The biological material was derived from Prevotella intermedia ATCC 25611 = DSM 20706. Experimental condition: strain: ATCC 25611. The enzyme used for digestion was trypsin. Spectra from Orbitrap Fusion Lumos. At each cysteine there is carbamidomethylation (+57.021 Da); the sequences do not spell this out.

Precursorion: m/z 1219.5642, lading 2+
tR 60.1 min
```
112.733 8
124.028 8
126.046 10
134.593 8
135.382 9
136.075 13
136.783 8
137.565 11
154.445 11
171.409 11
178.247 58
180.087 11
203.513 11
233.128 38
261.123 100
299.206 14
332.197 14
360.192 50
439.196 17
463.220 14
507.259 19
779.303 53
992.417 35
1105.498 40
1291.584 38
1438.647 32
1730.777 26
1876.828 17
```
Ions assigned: 779.303 (y(7)), 992.417 (y(9)), 1105.498 (y(10)), 1291.584 (y(11)), 1438.647 (y(12)), 1876.828 (y(15)), 463.220 (b(4)), 360.192 (internal PYV), 439.196 (internal FYQ), 507.259 (internal PYVF), 136.075 (imm(Y))
Match: TTPYVFYQFWLNVSDDDAEK
Confidence: 0.90
Modifications: none
Organism: Prevotella intermedia
Order not fixed by the main ion series: T1-Y4, F6-Q8, N12-V13, S14-K20